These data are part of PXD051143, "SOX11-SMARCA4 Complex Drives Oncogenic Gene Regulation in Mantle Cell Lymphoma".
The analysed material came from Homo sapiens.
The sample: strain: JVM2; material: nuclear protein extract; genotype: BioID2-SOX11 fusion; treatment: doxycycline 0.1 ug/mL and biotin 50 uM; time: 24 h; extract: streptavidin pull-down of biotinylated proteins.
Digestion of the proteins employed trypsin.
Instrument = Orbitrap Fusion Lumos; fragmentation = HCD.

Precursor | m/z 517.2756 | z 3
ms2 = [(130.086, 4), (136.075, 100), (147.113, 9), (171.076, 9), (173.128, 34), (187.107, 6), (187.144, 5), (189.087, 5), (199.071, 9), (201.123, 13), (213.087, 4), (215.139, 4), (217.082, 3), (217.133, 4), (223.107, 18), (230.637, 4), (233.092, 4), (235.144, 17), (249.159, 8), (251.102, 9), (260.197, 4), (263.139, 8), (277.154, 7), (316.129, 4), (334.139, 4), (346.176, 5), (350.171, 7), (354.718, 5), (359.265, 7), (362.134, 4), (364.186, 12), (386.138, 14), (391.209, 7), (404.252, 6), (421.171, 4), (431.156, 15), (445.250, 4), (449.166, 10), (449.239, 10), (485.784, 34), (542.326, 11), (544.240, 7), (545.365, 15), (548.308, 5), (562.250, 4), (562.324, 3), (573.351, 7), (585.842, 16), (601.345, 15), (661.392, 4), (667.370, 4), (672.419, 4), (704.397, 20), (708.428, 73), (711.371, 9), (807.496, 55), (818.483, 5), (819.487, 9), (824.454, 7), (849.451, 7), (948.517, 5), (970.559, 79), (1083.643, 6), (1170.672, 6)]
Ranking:
- ESYSIYVYK[+58.0055]VLK (75%)
- anything else (25%)
Precursor neutral mass: 1548.805 Da
Ions assigned: y_1-17 (130.09), imm Y (136.08), y_1 (147.11), internal SI-28 (173.13), a_2 (189.09), b_2-18 (199.07), internal SI (201.12), b_2 (217.08), internal SY-28 (223.11), internal SY-18 (233.09), internal YV-28 (235.14), internal IY-28 (249.16), internal SY (251.10), y_2 (260.20), internal YV (263.14), internal IY (277.15), internal YSI-18 (346.18), internal YK[+58.0055] (350.17), y_5^2+ (354.72), y_3 (359.27), b_3-18 (362.13), internal YSI (364.19), y_6^2+ (404.25), y_10^3+ (445.25), b_4-18 (449.17), internal VYK[+58.0055] (449.24), y_7^2+ (485.78), y_8^2+ (542.33), y_4 (545.37), internal VYK[+58.0055]V (548.31), b_5-18 (562.25), internal YK[+58.0055]VL (562.32), y_9^2+ (585.84), y_10^2+ (667.37), y_5 (708.43), y_6 (807.50), y_7 (970.56), y_8 (1083.64), y_9 (1170.67)